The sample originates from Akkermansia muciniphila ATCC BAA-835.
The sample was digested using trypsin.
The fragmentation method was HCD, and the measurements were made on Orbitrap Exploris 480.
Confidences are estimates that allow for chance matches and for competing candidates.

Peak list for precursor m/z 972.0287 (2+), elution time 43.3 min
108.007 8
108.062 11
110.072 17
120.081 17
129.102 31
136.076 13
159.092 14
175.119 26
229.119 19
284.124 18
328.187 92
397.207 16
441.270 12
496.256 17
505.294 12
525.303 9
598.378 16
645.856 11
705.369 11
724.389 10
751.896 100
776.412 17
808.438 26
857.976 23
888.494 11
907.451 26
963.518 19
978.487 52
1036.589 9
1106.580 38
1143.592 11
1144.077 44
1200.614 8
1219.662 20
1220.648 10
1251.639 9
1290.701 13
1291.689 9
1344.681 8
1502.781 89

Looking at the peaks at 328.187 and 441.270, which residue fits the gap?
The spacing of 113.083 matches leucine or isoleucine (L/I), whose residue mass is 113.084.

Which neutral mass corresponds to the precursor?
(m/z − 1.00728) × 2 = 1942.043 Da.

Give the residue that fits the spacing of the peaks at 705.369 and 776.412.
Taking the difference yields 71.043, in agreement with alanine (A), residue mass 71.037.

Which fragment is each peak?
175.12 is y1; 505.29 is y4; 705.37 is y6; 776.41 is y7; 907.45 is y8; 978.49 is y9; 1106.58 is y10; 1219.66 is y11; 1290.70 is y12; 645.86 is y12++; 1502.78 is y14; 751.90 is y14++; 808.44 is y15++; 857.98 is y16++; 229.12 is b2; 328.19 is b3; 441.27 is b4; 724.39 is b7; 963.52 is parent-NH3++; 284.12 is int. PDA; 397.21 is int. LPDA; 525.30 is int. PDALK

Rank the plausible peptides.
LDVLPDALKAMAAEAMKR - 0.99

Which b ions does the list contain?
b2, b3, b4 and b7.

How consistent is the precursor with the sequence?
Since the calculated m/z is 972.0263, the error works out to +2.5 ppm.

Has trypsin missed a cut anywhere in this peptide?
After K9 and K17; 2 in total.

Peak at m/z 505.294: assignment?
mz=505.294; ion=y4; description=the last 4 residues (AMKR), charge 1+